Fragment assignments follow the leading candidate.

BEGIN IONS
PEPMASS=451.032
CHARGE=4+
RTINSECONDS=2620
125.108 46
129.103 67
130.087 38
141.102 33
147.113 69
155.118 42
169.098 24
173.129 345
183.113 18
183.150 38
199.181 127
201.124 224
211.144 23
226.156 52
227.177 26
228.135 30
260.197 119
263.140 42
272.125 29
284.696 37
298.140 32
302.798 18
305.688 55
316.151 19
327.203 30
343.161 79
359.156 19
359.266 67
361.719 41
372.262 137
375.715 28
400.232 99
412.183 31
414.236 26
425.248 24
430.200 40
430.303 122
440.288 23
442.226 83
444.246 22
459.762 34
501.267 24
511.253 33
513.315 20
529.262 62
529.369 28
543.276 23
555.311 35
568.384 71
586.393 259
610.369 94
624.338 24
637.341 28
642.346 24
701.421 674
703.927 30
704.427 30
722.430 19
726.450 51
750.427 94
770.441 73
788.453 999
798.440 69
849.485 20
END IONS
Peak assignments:
y(1) +K: 147.11
y(3) +PK: 372.26
y(5) +PV: 568.38
y(5)^2: 284.70
y(7) +SA: 726.45
y(14)^2: 703.93
b(2) +LI: 227.18
y(1)-H2O: 129.10
y(1)-NH3: 130.09
a(2): 199.18
y(14)^2 isotope: 704.43
Best match: LIPAPRGTGIVSAPVPKK
Match confidence: 0.90
Competing matches: nothing close
Mods: none
Calculated monoisotopic mass: 1800.0985 Da
Explained intensity: 13%
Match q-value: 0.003
Source protein: Small ribosomal subunit protein uS5 (Rps2, P25444)
Residues: 195-212
Taxon: Mus musculus
Neutral mass: 1800.099 Da
Order not fixed by the main ion series: P3-A4, P5-V11, S12-A13, P14-V15, P16-K17
Likely interfering peptide: LSDGVAVLK, charge 2, m/z 451.27; its peaks: b(2) 201.12, y(2) 260.20, b(3) 316.15, y(3) 359.27, y(4) 430.30, y(5) 529.37, b(6) 543.28, y(6) 586.39, b(7) 642.35, y(7) 701.42, y(8) 788.45

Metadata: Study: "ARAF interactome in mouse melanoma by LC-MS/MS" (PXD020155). Biological source: Mus musculus. Recorded for this sample: strain: NRAS-mutated mouse melanoma cells; material: cultured melanoma cells; medium: HAM F-12 with 10% fetal bovine serum; extract: anti-ARAF immunoprecipitation, on-bead tryptic digest. Proteins were subjected to digestion with trypsin. Fragmentation: HCD; instrument: Q Exactive HF-X.